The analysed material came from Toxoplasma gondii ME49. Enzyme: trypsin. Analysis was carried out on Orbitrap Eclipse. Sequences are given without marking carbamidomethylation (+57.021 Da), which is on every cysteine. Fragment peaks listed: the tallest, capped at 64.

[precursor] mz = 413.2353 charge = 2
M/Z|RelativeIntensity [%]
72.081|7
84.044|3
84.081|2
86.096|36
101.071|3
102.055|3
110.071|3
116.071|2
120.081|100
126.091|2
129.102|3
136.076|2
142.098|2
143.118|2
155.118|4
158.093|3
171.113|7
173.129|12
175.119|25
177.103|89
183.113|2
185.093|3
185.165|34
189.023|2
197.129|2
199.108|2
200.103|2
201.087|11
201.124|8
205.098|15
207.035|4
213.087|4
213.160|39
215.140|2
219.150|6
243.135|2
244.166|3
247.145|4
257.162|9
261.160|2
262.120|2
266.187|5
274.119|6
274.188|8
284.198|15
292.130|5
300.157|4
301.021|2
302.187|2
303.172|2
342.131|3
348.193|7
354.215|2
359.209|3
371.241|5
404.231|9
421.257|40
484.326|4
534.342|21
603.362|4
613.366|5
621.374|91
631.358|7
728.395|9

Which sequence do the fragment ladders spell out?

With m/z 413.2353 and charge 2+, the precursor has a neutral mass of 824.456 Da.

Reading from the C-terminal end, the y series starts at water plus a proton (19.018):
y1 175.119: +156.101 = R
y2 274.188: +99.069 = V
y3 421.257: +147.069 = F
y4 534.342: +113.085 = L/I
y5 621.374: +87.032 = S
Delta (MH+ - last y): 204.09 = tentatively F + G, order unknown

b ions read from the N-terminal end; the starting point is a proton (1.007):
b2 205.098: +204.091 = tentatively F + G, order unknown
b3 292.130: +87.032 = S

Partial sequence: <gap 204.091>SLFVR. Leu and Ile weigh the same, so both are written L.

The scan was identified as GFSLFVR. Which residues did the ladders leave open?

- GF: calculated 204.090, observed 204.091
Total: 824.454 Da calculated, 824.456 Da from the precursor.

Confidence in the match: near certain
Ions assigned: 72.081 (immonium V), 86.096 (immonium L/I), 120.081 (immonium F), 158.093 (y1-NH3), 173.129 (SL-CO internal), 175.119 (y1), 177.103 (a2), 183.113 (SL-H2O internal), 201.124 (SL internal), 205.098 (b2), 219.150 (FV-CO internal), 247.145 (FV internal), 257.162 (y2-NH3), 261.160 (LF internal), 274.119 (b3-H2O), 274.188 (y2), 292.130 (b3), 302.187 (y5-H2O++), 348.193 (FSL internal), 404.231 (precursor-H2O++), 421.257 (y3), 534.342 (y4), 603.362 (y5-H2O), 621.374 (y5)